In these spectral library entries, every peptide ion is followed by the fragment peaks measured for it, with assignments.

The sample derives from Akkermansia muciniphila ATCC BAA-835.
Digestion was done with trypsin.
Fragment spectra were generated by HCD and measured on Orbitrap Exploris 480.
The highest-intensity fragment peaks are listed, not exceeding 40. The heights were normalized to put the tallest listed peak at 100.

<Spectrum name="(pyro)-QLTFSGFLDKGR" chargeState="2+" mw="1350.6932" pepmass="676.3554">
<productMz>110.071 120.081 129.102 136.075 175.119 197.128 215.139 221.128 232.140 235.107 249.124 308.160 326.171 360.235 396.721 427.233 440.237 445.243 455.228 473.239 475.262 513.771 542.262 560.270 564.295 588.346 599.281 658.341 667.349 681.364 735.414 783.141 792.435 811.384 879.468 895.461 1023.519 1026.536 1136.615 1137.600</productMz>
<rel>5.5 72.2 11.1 5.8 8.4 5.4 10.3 12.3 12.0 5.2 5.1 6.9 31.2 37.3 10.1 8.9 30.6 9.9 13.0 13.4 23.1 27.8 5.6 11.1 19.7 26.6 8.8 4.8 16.8 7.4 20.4 7.4 78.6 4.8 100.0 8.1 7.9 24.7 6.3 5.2</rel>
<ann>"" "imm F" "" "" "y1" "a2" "internal-LT" "internal-TF-CO" "y2" "internal-FS" "internal-TF" "b3-H2O" "b3" "y3" "y7++" "" "y8++" "a4" "b4-H2O" "b4" "y4" "y9++" "b5-H2O" "b5" "y10++" "y5" "b6-H2O" "" "parent-H2O++" "" "y6" "" "y7" "" "y8" "" "" "y9" "" ""</ann>
</Spectrum>
Confidence in the match: firm

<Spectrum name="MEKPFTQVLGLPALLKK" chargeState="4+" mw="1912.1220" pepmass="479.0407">
<productMz>101.071 104.053 120.081 129.102 141.102 143.118 147.113 169.097 185.165 233.095 240.135 242.187 261.091 270.182 275.208 282.181 326.230 335.236 388.292 395.265 420.287 431.709 472.944 473.277 476.832 481.244 501.376 523.357 572.413 573.304 602.330 669.466 701.397 839.573 862.417 871.503 952.659 961.483 962.473 1131.589</productMz>
<rel>6.6 36.9 7.5 43.1 6.5 9.8 11.3 13.9 8.9 10.6 7.3 8.8 9.8 6.4 13.2 20.2 9.7 87.5 13.7 12.0 7.5 13.8 6.4 15.2 12.5 12.7 22.8 8.0 32.0 7.3 6.3 100.0 7.4 30.2 18.4 6.8 9.5 11.3 6.3 11.5</rel>
<ann>"imm Q" "imm M" "imm F" "y1-H2O" "internal-PA-CO" "" "y1" "internal-PA" "" "a2" "" "internal-LK" "b2" "internal-VLG" "y2" "internal-LPA" "" "y6++" "y3" "internal-LPAL" "y8++" "b7++" "" "" "y9++" "b8++" "y4" "internal-PALLK" "y5" "internal-PFTQV" "" "y6" "" "y8" "b7" "" "y9" "b8" "" "b10"</ann>
</Spectrum>
Confidence in the match: firm

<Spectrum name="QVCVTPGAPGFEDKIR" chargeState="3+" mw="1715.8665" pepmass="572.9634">
<productMz>110.071 120.081 129.102 155.081 175.090 175.119 183.113 200.139 203.084 226.118 228.134 304.132 314.116 327.166 385.190 396.212 412.201 416.300 481.259 495.238 513.240 514.234 516.778 523.258 531.334 545.287 555.327 556.309 593.814 644.338 645.366 660.369 667.322 738.361 807.436 864.458 918.530 961.511 1089.566 1186.619</productMz>
<rel>12.1 10.9 22.9 21.0 7.6 24.6 19.8 28.3 7.7 20.7 7.7 8.7 6.6 7.2 10.6 10.5 7.8 12.3 100.0 8.7 9.3 15.8 10.9 6.7 8.7 9.3 17.0 24.6 69.8 15.4 10.5 13.3 18.1 14.3 11.5 30.6 7.4 87.9 14.4 16.3</rel>
<ann>"" "imm F" "" "internal-PG" "internal-VC-CO" "y1" "" "a2" "internal-VC" "internal-PGA" "b2" "internal-CVT" "b3-NH3" "internal-TPGA" "" "" "b4-H2O" "y3" "y8++" "" "" "b5-NH3" "y9++" "" "" "y10++" "" "" "y11++" "y12++" "" "y5" "b7-H2O" "b8-H2O" "y6" "y7" "" "y8" "y10" "y11"</ann>
</Spectrum>
Confidence in the match: firm